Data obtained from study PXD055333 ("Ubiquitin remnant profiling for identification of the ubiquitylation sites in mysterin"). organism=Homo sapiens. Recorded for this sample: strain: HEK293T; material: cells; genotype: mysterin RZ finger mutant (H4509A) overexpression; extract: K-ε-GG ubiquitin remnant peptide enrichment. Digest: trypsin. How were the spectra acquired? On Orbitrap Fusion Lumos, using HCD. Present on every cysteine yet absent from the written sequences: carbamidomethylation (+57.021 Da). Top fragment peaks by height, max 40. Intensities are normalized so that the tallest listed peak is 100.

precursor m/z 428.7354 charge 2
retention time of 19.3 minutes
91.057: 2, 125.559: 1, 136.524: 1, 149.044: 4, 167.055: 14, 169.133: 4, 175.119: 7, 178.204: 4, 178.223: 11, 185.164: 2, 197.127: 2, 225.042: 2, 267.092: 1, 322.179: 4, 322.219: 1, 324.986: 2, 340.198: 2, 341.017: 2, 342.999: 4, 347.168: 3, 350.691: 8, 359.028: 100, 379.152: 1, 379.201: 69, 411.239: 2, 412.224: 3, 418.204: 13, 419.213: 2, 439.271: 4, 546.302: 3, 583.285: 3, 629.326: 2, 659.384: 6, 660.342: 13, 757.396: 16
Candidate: VPK(gg)AGDR (99%)
Modified residues: a diglycine remnant of ubiquitin on K3
Elemental formula: C35H61N13O12
Monoisotopic mass: 855.4563 Da
Explained intensity: 43%
Species: Homo sapiens
Neutral mass: 855.456 Da
Order not fixed by the main ion series: G5-D6
Peak identities:
91.057: 2 "?", 125.559: 1 "?", 136.524: 1 "?", 149.044: 4 "?", 167.055: 14 "?", 169.133: 4 "a2", 175.119: 7 "y1", 178.204: 4 "?", 178.223: 11 "?", 185.164: 2 "?", 197.127: 2 "b2", 225.042: 2 "?", 267.092: 1 "?", 322.179: 4 "?", 322.219: 1 "?", 324.986: 2 "?", 340.198: 2 "internal PK(gg)", 341.017: 2 "?", 342.999: 4 "?", 347.168: 3 "y3", 350.691: 8 "?", 359.028: 100 "?", 379.152: 1 "?", 379.201: 69 "y6^2", 411.239: 2 "?", 412.224: 3 "?", 418.204: 13 "y4", 419.213: 2 "?", 439.271: 4 "b3", 546.302: 3 "?", 583.285: 3 "internal PK(gg)AGD", 629.326: 2 "?", 659.384: 6 "?", 660.342: 13 "y5", 757.396: 16 "y6"